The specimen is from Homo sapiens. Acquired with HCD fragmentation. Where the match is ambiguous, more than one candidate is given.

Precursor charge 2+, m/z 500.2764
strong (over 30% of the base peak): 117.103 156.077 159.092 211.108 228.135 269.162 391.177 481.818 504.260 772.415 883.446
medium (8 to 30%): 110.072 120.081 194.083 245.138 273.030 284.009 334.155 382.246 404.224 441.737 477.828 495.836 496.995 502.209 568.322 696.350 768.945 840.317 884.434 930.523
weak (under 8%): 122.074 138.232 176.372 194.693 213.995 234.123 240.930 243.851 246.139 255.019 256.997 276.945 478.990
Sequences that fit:
#1 VQGFWLIH, probability 99%
Modifications: none
Error: +4.5 ppm
Explained intensity: 64%
Bonds covered: 5 of 7
Taxon: Homo sapiens
Measured neutral mass: 998.538 Da
Order not fixed by the main ion series: V1-Q2, G3-F4
Interpreted peaks:
- 110.072: Imm-H
- 120.081: Imm-F
- 156.077: y1
- 159.092: Imm-W
- 211.108: b2-NH3
- 228.135: b2
- 269.162: y2
- 334.155: int. FW
- 382.246: y3
- 391.177: int. GFW
- 504.260: int. GFWL
- 568.322: y4
- 772.415: y6
- 883.446: y7-NH3